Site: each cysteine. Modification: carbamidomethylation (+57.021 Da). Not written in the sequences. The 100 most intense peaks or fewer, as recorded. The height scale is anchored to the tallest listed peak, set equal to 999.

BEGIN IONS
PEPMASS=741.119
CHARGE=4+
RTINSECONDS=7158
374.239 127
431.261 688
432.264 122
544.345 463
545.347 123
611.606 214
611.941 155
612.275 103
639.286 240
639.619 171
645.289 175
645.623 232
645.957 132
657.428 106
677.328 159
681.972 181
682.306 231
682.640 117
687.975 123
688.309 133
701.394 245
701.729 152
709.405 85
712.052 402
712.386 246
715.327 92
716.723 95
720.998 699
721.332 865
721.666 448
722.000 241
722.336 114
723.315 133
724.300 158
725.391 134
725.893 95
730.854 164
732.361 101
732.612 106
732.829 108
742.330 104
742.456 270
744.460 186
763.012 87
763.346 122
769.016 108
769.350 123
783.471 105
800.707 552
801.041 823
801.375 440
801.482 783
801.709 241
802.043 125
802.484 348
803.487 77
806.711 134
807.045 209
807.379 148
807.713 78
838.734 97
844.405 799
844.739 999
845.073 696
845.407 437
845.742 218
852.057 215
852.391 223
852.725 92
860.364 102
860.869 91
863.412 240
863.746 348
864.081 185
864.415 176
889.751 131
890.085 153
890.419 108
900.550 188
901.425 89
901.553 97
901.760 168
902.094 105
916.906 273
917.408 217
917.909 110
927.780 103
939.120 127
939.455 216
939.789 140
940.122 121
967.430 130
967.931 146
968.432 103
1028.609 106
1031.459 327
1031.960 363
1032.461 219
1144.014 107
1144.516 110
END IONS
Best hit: RITNDAREDEM[+15.9949]EENLTQVGSILGNLK
ID confidence: 99%
Theoretical neutral mass: 2960.4509 Da
Share of listed intensity explained: 66%
Protein: Synaptosomal-associated protein 23 (Snap23, O09044)
Organism: Mus musculus
Precursor neutral mass: 2960.447 Da
Order not shown by the fragments: R1-N14
Interpreted peaks:
m/z 374.239: y3
m/z 431.261: y4
m/z 432.264: y4 13C
m/z 544.345: y5
m/z 545.347: y5 13C
m/z 611.606: b15^3
m/z 611.941: b15^3 13C
m/z 612.275: b15^3 13C2
m/z 645.289: b16^3
m/z 645.623: b16^3 13C
m/z 645.957: b16^3 13C2
m/z 657.428: y6
m/z 687.975: b17^3
m/z 688.309: b17^3 13C
m/z 720.998: b18^3
m/z 721.332: b18^3 13C
m/z 721.666: b18^3 13C2
m/z 722.000: b18^3 13C3
m/z 744.460: y7
m/z 769.016: b20^3
m/z 769.350: b20^3 13C
m/z 783.471: y8-H2O
m/z 801.482: y8
m/z 802.484: y8 13C
m/z 803.487: y8 13C2
m/z 806.711: b21^3
m/z 807.045: b21^3 13C
m/z 807.379: b21^3 13C2
m/z 807.713: b21^3 13C3
m/z 844.405: b22^3
m/z 844.739: b22^3 13C
m/z 845.073: b22^3 13C2
m/z 845.407: b22^3 13C3
m/z 860.364: b14^2
m/z 860.869: b14^2 13C
m/z 863.412: b23^3
m/z 863.746: b23^3 13C
m/z 864.081: b23^3 13C2
m/z 864.415: b23^3 13C3
m/z 900.550: y9
m/z 901.425: b24^3
m/z 901.553: y9 13C
m/z 901.760: b24^3 13C
m/z 902.094: b24^3 13C2
m/z 916.906: b15^2
m/z 917.408: b15^2 13C
m/z 917.909: b15^2 13C2
m/z 939.120: b25^3
m/z 939.455: b25^3 13C
m/z 939.789: b25^3 13C2
m/z 940.122: b25^3 13C3
m/z 967.430: b16^2
m/z 967.931: b16^2 13C
m/z 968.432: b16^2 13C2
m/z 1028.609: y10
m/z 1031.459: b17^2
m/z 1031.960: b17^2 13C
m/z 1032.461: b17^2 13C2
m/z 1144.014: b20-H2O^2
m/z 1144.516: b20-H2O^2 13C

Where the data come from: Source species: Mus musculus. Cross-linking mass spectrometry of mouse hippocampal synaptosomes cross-linked with DSSO to map synaptic protein complexes. Three biologically independent replicates were analysed, each fractionated by strong cation exchange. Conditions of this sample: material: hippocampal synaptosomes; treatment: DSSO cross-linking. Proteins were cut into peptides with trypsin. Spectra from LTQ Orbitrap, fragmentation method CID.